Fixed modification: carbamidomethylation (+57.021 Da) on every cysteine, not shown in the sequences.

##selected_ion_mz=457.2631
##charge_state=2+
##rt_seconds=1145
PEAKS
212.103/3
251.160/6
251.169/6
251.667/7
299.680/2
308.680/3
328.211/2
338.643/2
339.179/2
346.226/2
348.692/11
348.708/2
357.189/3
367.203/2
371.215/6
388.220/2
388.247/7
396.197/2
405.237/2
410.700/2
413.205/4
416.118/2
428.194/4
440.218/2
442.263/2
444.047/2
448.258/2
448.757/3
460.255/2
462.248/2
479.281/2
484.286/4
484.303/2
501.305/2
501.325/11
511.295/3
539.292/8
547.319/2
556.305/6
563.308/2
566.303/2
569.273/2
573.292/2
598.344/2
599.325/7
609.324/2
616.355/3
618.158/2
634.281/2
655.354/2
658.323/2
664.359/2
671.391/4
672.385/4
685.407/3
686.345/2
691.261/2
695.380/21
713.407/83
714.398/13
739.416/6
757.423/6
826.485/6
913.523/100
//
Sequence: SLPDIGRR (confidence 0.99)
Mods: none | Elemental formula: C38H68N14O12 | Theoretical neutral mass: 912.5141 Da | Mass error: -2.7 ppm | Intensity explained: 66% | Protein: Chromosomal replication initiator protein DnaA (dnaA, B8GWW5) | Location: 444-451 | Precursor neutral mass: 912.512 Da | Residues whose order the peaks leave open: G6-R7
What each peak is:
mz,ion
251.17,y4²⁺
299.68,y5-H2O²⁺
308.68,y5²⁺
348.69,y6-NH3²⁺
371.22,y3-NH3
388.25,y3
405.24,y7-NH3²⁺
413.21,b4
448.26,prec-H2O²⁺
448.76,prec-NH3²⁺
484.30,y4-NH3
501.33,y4
539.29,PDIGR internal
598.34,y5-H2O
599.33,y5-NH3
616.36,y5
713.41,y6
739.42,b7
826.49,y7
913.52,prec

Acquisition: The sample was taken from Caulobacter vibrioides NA1000. Conditions of this sample: strain: NA1000; medium: PYE. Protease used: trypsin. The instrument used was timsTOF Pro.